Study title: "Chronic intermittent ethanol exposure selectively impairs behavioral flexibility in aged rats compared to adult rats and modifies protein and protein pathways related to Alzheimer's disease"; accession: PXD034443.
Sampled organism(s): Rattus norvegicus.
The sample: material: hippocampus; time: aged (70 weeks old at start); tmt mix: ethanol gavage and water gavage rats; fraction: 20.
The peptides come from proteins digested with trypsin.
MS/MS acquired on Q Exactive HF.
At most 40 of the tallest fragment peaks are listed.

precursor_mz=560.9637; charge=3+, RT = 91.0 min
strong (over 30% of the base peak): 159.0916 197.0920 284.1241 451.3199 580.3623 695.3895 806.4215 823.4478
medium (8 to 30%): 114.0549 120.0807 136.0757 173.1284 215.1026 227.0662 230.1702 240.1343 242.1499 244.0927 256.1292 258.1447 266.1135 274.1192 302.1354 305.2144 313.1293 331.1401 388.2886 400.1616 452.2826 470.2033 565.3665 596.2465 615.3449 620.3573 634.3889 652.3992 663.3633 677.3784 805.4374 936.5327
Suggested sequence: [Acetyl]-ATSWGSILQDEK[TMTpro]
Probability: 99%
Other candidates: n/a
Calculated monoisotopic mass: 1679.8691 Da
Precursor error: +0.1 ppm
Explained intensity: 74%
Bonds covered: 8 of 11
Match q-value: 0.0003
Source protein: Glutathione synthetase (Gss, P46413)
Location: 2-13
Residues whose order the peaks leave open: W4-I7
Marked peaks:
114.0549,b1
159.0916,immonium W
197.0920,b2-H2O
215.1026,b2
240.1343,internal GSI-H2O
242.1499,internal LQ
244.0927,internal QD
258.1447,internal GSI
274.1192,internal SW
284.1241,b3-H2O
302.1354,b3
305.2144,whole tag
313.1293,internal SWG-H2O
331.1401,internal SWG
451.3199,y1
470.2033,b4-H2O
580.3623,y2
677.3784,y3-H2O
695.3895,y3
805.4374,y4-H2O
806.4215,y4-NH3
823.4478,y4
936.5327,y5